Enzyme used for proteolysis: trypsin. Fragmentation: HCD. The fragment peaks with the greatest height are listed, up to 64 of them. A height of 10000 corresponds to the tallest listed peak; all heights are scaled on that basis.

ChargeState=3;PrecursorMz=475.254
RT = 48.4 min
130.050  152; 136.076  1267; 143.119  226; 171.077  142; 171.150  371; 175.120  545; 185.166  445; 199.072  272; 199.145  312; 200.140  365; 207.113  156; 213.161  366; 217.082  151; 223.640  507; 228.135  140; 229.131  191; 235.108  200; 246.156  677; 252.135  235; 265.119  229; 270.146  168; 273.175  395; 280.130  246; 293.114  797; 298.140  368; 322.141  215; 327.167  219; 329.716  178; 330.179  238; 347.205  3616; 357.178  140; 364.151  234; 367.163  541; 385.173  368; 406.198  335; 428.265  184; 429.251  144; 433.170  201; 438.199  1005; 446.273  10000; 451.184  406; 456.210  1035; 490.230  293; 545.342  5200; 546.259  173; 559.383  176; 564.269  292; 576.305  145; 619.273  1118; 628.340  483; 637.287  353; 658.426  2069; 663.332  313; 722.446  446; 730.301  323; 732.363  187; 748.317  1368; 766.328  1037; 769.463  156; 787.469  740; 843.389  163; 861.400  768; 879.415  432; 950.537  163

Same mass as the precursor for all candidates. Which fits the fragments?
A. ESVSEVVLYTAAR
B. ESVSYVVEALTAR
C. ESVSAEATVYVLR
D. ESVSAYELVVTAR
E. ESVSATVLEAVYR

Option D, ESVSAYELVVTAR. Matched b and y ions stand at 3 for A, 4 for B, 3 for C, 15 for D and 3 for E.

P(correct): 0.99
Annotated peaks:
446.27	y_4
545.34	y_5
347.21	y_3
658.43	y_6
748.32	b_7-18
136.08	immonium Y
619.27	b_6-18
766.33	b_7
456.21	b_5-18
293.11	int(YE)
861.40	b_8-18
787.47	y_7
246.16	y_2
175.12	y_1
223.64	y_4^2+
185.17	int(LV-28)
879.42	b_8
451.18	int(SAYE)
273.18	y_5^2+
171.15	int(VV-28)
298.14	b_3-18
385.17	b_4-18
213.16	int(LV)
637.29	b_6
406.20	int(YEL)
199.15	int(VV)
199.07	b_2-18
330.18	y_3-17
364.15	int(AYE)
265.12	int(YE-28)
322.14	int(SAY)
235.11	int(AY)
229.13	y_2-17
428.27	y_4-18
329.72	y_6^2+
950.54	y_8
769.46	y_7-18
207.11	int(AY-28)
217.08	b_2
429.25	y_4-17